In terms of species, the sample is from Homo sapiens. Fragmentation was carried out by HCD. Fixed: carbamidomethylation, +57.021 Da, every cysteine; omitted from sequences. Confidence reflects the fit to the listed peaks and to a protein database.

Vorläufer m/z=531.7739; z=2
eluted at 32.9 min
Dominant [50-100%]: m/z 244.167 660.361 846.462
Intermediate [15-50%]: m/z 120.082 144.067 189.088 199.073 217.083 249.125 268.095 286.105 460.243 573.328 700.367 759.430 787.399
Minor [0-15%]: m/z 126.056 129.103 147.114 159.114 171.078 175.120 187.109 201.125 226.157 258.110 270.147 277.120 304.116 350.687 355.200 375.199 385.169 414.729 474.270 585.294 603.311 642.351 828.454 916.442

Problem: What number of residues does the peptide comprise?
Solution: It contains 10 residues.

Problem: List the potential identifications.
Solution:
  DTSVSLSEPK [0.99]

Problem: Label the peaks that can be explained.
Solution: 129.103 (y1-H2O), 147.114 (y1), 159.114 (int SV-CO), 187.109 (int SV), 189.088 (a2), 199.073 (b2-H2O), 201.125 (int SL), 217.083 (b2), 226.157 (y2-H2O), 244.167 (y2), 286.105 (b3-H2O), 304.116 (b3), 355.200 (y3-H2O), 414.729 (y8-H2O^2), 460.243 (y4), 573.328 (y5), 585.294 (b6-H2O), 642.351 (y6-H2O), 660.361 (y6), 759.430 (y7), 828.454 (y8-H2O), 846.462 (y8)

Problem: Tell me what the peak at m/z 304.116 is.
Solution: It is b3 at m/z 304.116: the first 3 residues (DTS), charge 1+.

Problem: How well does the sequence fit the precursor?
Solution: m/z calculated: 531.7693. Resulting error: +8.6 ppm.

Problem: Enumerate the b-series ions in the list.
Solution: b2 and b3.

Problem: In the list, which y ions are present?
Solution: y1, y2, y4, y5, y6, y7 and y8.